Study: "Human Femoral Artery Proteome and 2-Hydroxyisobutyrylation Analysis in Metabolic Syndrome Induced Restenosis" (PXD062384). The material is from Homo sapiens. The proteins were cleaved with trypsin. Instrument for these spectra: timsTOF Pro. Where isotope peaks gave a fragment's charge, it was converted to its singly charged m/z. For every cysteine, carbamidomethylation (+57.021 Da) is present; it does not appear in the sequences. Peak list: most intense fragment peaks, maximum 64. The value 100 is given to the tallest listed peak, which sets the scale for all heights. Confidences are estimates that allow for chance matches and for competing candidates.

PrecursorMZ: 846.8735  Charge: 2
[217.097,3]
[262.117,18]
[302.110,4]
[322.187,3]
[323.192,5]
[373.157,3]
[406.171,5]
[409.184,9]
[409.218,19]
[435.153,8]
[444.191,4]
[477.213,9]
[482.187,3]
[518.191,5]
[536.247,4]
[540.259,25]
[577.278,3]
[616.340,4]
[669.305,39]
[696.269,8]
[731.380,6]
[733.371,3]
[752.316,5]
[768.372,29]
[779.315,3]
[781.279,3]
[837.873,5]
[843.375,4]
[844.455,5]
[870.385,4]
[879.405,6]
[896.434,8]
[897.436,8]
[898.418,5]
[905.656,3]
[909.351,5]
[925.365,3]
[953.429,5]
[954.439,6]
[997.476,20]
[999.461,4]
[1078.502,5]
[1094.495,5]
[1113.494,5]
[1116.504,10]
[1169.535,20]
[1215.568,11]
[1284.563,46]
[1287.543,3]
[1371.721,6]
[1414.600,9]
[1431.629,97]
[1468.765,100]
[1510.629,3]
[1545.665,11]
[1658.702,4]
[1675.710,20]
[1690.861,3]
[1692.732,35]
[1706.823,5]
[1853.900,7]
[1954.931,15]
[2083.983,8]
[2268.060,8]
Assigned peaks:
ion	m/z
b2	262.117
y2	322.187
b3	409.184
y3	409.218
int(FN(+0.98)GD)	435.153
y4	540.259
y5	669.305
b6	696.269
y6	768.372
b7-H2O	779.315
parent-H2O++	837.873
y7-NH3	879.405
y7	896.434
y7 iso1	897.436
b8	925.365
y8	997.476
y9-H2O	1094.495
y10	1169.535
y11	1284.563
y12-NH3	1414.600
y12	1431.629
y13	1545.665
parent	1692.732
Top candidate: FNFN(+0.98)GDTQVEMSFR, secure
Modifications: deamidation on N4; Molecular formula: C74H105N19O25S; Mass error: +4.4 ppm; Matched intensity: 57%; Protein: Sorbin and SH3 domain-containing protein 1 (SORBS1, Q9BX66); Stretches of unproven order: G5-D6, F13-R14